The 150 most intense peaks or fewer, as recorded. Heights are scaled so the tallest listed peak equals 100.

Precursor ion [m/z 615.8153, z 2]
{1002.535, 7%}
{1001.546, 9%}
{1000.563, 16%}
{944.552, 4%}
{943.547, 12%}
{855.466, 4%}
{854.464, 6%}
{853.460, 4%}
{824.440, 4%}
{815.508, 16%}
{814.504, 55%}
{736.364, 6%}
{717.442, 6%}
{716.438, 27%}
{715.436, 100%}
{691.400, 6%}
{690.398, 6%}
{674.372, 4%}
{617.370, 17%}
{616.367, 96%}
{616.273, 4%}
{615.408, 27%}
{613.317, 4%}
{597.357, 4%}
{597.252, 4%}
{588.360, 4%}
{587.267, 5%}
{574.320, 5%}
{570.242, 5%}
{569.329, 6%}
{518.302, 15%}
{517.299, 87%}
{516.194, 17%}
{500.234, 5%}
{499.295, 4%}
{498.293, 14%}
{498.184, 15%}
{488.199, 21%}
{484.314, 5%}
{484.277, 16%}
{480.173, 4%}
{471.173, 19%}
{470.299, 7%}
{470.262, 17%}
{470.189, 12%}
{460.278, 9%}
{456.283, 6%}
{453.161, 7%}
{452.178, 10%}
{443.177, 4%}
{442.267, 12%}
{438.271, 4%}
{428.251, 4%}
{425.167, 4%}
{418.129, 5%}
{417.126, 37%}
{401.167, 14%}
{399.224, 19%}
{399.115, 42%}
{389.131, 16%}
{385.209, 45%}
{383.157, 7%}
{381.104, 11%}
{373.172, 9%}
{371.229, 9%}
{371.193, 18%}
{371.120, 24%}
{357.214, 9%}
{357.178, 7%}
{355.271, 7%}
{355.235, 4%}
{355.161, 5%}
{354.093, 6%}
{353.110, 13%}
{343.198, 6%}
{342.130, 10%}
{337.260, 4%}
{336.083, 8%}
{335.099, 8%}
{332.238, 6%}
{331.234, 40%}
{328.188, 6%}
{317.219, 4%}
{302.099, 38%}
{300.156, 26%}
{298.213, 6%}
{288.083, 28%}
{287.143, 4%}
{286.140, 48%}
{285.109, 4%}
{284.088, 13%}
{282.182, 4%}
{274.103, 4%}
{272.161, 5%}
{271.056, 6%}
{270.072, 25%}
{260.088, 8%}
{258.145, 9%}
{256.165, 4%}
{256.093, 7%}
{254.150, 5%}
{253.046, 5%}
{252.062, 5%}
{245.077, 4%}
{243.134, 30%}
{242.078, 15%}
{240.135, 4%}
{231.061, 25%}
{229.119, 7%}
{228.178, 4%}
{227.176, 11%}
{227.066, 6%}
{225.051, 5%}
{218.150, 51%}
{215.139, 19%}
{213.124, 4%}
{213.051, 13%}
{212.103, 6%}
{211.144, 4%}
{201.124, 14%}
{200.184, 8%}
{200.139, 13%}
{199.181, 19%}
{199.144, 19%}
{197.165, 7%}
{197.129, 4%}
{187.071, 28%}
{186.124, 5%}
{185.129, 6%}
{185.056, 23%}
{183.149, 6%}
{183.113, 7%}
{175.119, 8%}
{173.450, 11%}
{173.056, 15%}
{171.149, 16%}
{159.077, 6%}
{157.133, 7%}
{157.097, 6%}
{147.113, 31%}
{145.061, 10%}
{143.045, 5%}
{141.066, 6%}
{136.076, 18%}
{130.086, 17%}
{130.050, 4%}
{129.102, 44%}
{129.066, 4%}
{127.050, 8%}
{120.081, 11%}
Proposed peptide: DN(+0.98)GEVVVGEIAK
Estimated probability: 0.95
Bond coverage: 9 of 11 | Source protein: Chaperone protein DnaK (dnaK, Q8RH05) | Taxon: Fusobacterium nucleatum
Peak assignments: {"129.102": "y1-18", "130.086": "y1-17", "145.061": "int. N(+0.98)G-28", "147.113": "y1", "157.097": "int. VG", "157.133": "int. IA-28", "159.077": "int. GE-28", "171.149": "int. VV-28", "173.056": "int. N(+0.98)G", "185.129": "int. IA", "187.071": "int. GE", "199.144": "int. VV", "200.139": "y2-18", "201.124": "y2-17", "213.051": "b2-18", "215.139": "int. EI-28", "218.150": "y2", "229.119": "int. EV", "231.061": "b2", "243.134": "int. EI", "256.165": "int. VVG", "260.088": "a3", "270.072": "b3-18", "271.056": "b3-17", "284.088": "int. N(+0.98)GE-18", "286.140": "int. GEV", "287.143": "int. GEV iso1", "288.083": "b3", "298.213": "int. VVV", "300.156": "int. GEI", "302.099": "int. N(+0.98)GE", "328.188": "int. EVV", "331.234": "y3", "332.238": "y3 iso1", "355.235": "int. VVVG", "371.193": "int. GEIA", "385.209": "int. GEVV", "389.131": "a4", "399.115": "b4-18", "399.224": "int. VGEI", "401.167": "int. N(+0.98)GEV", "417.126": "b4", "418.129": "b4 iso1", "442.267": "y4-18", "460.278": "y4", "488.199": "a5", "498.184": "b5-18", "516.194": "b5", "517.299": "y5", "518.302": "y5 iso1", "597.252": "b6-18", "715.436": "y7", "716.438": "y7 iso1", "717.442": "y7 iso2", "814.504": "y8", "815.508": "y8 iso1", "943.547": "y9", "944.552": "y9 iso1", "1000.563": "y10"}

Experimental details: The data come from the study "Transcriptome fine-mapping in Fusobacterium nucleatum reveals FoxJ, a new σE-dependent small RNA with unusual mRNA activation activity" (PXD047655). Sampled organism(s): Fusobacterium nucleatum subsp. nucleatum ATCC 23726. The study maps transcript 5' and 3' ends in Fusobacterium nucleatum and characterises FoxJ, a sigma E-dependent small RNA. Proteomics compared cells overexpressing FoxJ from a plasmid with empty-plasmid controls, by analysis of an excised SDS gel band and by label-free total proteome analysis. Sample details: strain: ATCC 23726; material: cells; genome: NZ_CP028109.1. Proteolysis was carried out with trypsin. The instrument was Orbitrap Fusion, and the fragmentation method was HCD.